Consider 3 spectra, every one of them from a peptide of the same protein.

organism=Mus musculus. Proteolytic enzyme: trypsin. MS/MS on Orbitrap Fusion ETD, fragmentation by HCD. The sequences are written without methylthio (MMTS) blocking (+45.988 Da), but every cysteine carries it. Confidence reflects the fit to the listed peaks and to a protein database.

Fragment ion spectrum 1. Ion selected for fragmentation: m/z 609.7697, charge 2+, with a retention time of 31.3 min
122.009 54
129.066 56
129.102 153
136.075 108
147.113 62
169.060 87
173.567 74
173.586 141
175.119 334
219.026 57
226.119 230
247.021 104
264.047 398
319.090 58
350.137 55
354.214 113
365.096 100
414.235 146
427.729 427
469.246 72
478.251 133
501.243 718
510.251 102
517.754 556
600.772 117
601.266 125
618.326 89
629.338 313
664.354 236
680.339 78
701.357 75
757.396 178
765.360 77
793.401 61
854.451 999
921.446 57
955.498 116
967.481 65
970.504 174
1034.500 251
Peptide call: CNTPQKPNDR [near certain]
Peaks accounted for:
122.009 54 a1
129.066 56 ?
129.102 153 ?
136.075 108 ?
147.113 62 ?
169.060 87 ?
173.567 74 ?
173.586 141 ?
175.119 334 y1
219.026 57 ?
226.119 230 int(PQ)
247.021 104 b2-17
264.047 398 b2
319.090 58 ?
350.137 55 ?
354.214 113 int(PQK)
365.096 100 b3
414.235 146 ?
427.729 427 y7^2
469.246 72 y8-18^2
478.251 133 y8^2
501.243 718 y4
510.251 102 ?
517.754 556 ?
600.772 117 p-18^2
601.266 125 p-17^2
618.326 89 ?
629.338 313 y5
664.354 236 ?
680.339 78 int(PQKPND)
701.357 75 ?
757.396 178 y6
765.360 77 ?
793.401 61 ?
854.451 999 y7
921.446 57 ?
955.498 116 y8
967.481 65 ?
970.504 174 ?
1034.500 251 ?

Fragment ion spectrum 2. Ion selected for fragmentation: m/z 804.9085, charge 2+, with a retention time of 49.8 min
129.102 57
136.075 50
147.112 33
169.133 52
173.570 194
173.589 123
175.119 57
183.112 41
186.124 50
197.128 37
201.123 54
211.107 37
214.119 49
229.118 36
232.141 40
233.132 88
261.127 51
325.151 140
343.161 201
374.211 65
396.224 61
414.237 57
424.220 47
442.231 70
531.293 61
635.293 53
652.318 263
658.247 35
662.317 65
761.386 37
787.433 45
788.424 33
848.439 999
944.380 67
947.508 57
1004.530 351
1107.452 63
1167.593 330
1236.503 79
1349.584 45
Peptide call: EVNVYGVPVPGHEGR [near certain]
Peaks accounted for:
129.102 57 ?
136.075 50 Imm-Y
147.112 33 ?
169.133 52 int(VP-28)
173.570 194 ?
173.589 123 ?
175.119 57 y1
183.112 41 ?
186.124 50 int(VN-28)
197.128 37 int(VP)
201.123 54 a2
211.107 37 b2-18
214.119 49 int(VN)
229.118 36 b2
232.141 40 y2
233.132 88 ?
261.127 51 ?
325.151 140 b3-18
343.161 201 b3
374.211 65 ?
396.224 61 ?
414.237 57 a4
424.220 47 b4-18
442.231 70 b4
531.293 61 ?
635.293 53 y6-17
652.318 263 y6
658.247 35 ?
662.317 65 b6
761.386 37 b7
787.433 45 ?
788.424 33 ?
848.439 999 y8
944.380 67 ?
947.508 57 y9
1004.530 351 y10
1107.452 63 ?
1167.593 330 y11
1236.503 79 ?
1349.584 45 ?

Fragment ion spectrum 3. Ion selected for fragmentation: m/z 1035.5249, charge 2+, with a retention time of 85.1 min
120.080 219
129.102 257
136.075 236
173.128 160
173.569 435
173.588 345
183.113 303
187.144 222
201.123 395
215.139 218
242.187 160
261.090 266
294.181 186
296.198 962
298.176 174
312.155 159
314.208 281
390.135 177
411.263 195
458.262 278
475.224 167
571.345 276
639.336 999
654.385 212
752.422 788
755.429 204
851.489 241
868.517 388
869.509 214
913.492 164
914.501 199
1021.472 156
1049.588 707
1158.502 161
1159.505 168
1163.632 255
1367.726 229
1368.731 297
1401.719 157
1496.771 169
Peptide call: VTLMEEGFNPTVIKDTLY [near certain]
Peaks accounted for:
120.080 219 Imm-F
129.102 257 ?
136.075 236 Imm-Y
173.128 160 a2
173.569 435 ?
173.588 345 ?
183.113 303 b2-18
187.144 222 int(TL-28)
201.123 395 b2
215.139 218 int(TL)
242.187 160 int(IK)
261.090 266 int(ME)
294.181 186 ?
296.198 962 b3-18
298.176 174 int(PTV)
312.155 159 ?
314.208 281 b3
390.135 177 int(MEE)
411.263 195 int(PTVI)
458.262 278 int(IKDT)
475.224 167 int(TLME)
571.345 276 ?
639.336 999 y5
654.385 212 int(PTVIKD)
752.422 788 y6
755.429 204 ?
851.489 241 y7
868.517 388 ?
869.509 214 ?
913.492 164 ?
914.501 199 ?
1021.472 156 b9
1049.588 707 y9
1158.502 161 ?
1159.505 168 ?
1163.632 255 y10
1367.726 229 y12
1368.731 297 y12 iso1
1401.719 157 ?
1496.771 169 y13

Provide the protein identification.
Long-chain fatty acid transport protein 2 (Slc27a2, O35488).

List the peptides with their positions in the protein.
CNTPQKPNDR (320-329), EVNVYGVPVPGHEGR (509-523), VTLMEEGFNPTVIKDTLY (576-593).

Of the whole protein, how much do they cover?
43 of the 620 residues, or 7%.